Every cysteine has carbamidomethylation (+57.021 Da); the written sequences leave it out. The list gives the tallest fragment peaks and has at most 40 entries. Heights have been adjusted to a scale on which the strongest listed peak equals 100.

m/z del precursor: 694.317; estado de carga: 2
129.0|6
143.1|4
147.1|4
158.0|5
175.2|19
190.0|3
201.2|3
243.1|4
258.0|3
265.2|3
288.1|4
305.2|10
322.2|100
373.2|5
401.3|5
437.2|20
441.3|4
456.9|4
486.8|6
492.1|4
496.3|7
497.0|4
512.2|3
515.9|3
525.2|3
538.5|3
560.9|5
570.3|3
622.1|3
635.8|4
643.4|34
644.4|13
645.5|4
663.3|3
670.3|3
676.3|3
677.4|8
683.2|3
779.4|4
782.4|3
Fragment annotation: no assignments
Top hit: no reliable match
Observed mass: 1386.619 Da

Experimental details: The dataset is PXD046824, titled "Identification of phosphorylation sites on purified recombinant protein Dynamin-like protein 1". This sample is of Homo sapiens origin. The sample: material: purified recombinant Drp1 protein; extract: in-gel trypsin digest. Measurements were performed with Orbitrap Fusion as the instrument. MS2 resolution: low (0.5 m/z tolerance).